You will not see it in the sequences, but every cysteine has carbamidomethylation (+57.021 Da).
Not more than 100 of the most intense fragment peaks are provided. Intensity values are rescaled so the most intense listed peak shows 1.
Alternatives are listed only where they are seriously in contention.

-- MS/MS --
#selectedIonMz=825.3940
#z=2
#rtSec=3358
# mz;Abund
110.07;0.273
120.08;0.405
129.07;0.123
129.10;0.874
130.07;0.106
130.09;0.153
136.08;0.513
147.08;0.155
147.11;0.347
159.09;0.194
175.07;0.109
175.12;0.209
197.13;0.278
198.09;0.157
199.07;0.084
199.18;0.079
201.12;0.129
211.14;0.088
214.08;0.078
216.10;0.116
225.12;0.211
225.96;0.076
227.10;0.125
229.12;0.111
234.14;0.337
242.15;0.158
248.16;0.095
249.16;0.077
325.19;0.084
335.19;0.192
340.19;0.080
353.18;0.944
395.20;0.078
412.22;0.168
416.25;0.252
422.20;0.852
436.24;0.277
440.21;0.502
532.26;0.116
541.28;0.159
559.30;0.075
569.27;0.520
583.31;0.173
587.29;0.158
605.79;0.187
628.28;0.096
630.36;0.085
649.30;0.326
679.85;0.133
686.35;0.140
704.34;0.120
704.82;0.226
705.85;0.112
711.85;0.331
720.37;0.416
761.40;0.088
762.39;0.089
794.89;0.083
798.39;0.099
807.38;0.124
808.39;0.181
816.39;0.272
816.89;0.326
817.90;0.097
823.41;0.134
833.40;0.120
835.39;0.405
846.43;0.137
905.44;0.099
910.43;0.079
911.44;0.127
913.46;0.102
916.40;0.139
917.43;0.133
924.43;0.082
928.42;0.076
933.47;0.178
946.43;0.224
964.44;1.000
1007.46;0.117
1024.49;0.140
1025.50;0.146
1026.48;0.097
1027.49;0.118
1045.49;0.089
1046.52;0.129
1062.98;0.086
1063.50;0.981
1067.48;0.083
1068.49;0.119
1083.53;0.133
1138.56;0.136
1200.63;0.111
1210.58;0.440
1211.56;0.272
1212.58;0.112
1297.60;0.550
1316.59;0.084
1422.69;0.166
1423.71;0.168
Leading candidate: (-17.03)-QLQSFVEDHFTTSK (confidence 99%)
Mods: cyclisation to pyroglutamate on the N-terminus
Calculated mass: 1648.7733 Da
Explained intensity: 63%
Precursor neutral mass: 1648.773 Da
Interpreted peaks: 110.07 (immonium H); 120.08 (immonium F); 129.10 (y1-H2O); 130.09 (y1-NH3); 147.11 (y1); 197.13 (a2); 198.09 (int(QS-H2O)); 201.12 (int(VE-CO)); 216.10 (int(QS)); 225.12 (b2); 229.12 (int(VE)); 234.14 (y2); 242.15 (int(LQ)); 325.19 (a3); 335.19 (y3); 353.18 (b3); 412.22 (a4); 422.20 (b4-H2O); 436.24 (y4); 440.21 (b4); 532.26 (y9^2); 569.27 (b5-H2O); 583.31 (y5); 587.29 (b5); 605.79 (y10^2); 649.30 (y11^2); 686.35 (b6); 704.34 (y12-H2O^2); 704.82 (y12-NH3^2); 720.37 (y6); 816.39 (precursor-H2O^2); 816.89 (precursor-NH3^2); 835.39 (y7); 946.43 (y8-H2O); 964.44 (y8); 1045.49 (y9-H2O); 1063.50 (y9); 1067.48 (b9); 1210.58 (y10); 1297.60 (y11)

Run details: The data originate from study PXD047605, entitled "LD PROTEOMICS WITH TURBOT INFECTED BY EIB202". The sample analysed here came from Scophthalmus maximus. Experimental condition: material: liver lipid droplets; time: 48 hours post-injection; treatment: PBS injection (control). Digestion of the proteins employed trypsin. Measured on Q Exactive HF (HCD).